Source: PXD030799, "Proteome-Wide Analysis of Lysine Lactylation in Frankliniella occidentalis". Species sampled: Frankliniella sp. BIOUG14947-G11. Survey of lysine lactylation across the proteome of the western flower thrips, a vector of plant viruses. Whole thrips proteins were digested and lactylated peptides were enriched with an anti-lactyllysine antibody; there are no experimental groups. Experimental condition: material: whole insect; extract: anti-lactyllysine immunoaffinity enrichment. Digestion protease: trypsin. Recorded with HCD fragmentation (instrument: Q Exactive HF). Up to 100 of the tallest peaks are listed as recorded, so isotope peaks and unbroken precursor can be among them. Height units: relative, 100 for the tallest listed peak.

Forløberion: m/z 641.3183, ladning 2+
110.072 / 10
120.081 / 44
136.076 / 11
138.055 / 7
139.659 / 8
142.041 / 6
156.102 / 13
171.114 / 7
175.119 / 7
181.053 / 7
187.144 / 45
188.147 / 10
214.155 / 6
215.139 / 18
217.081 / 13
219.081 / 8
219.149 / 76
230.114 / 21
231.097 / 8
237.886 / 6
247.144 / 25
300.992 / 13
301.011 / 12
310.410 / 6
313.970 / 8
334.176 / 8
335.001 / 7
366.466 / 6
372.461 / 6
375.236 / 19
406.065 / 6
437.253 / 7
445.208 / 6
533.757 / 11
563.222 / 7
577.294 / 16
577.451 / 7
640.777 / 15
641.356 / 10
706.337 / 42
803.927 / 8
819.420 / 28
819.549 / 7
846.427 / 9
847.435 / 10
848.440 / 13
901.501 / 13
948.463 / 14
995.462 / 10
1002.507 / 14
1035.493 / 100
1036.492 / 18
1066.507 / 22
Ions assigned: 175.119: y1, 375.236: y2, 577.294: y4, 706.337: y5, 819.420: y6, 948.463: y7, 1035.493: y8, 247.144: b2, 334.176: b3, 445.208: b4-H2O, 219.149: a2, 217.081: int(SE), 120.081: imm. F, 1036.492: y8 isotope
Plausible peptides: {"FVSEIESDK[+72.0211]R": 0.90}
Mods: lactylation on K9; Theoretical neutral mass: 1280.6248 Da; Bonds covered: 7 of 9; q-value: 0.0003; Stretches of unproven order: F1-V2, S7-D8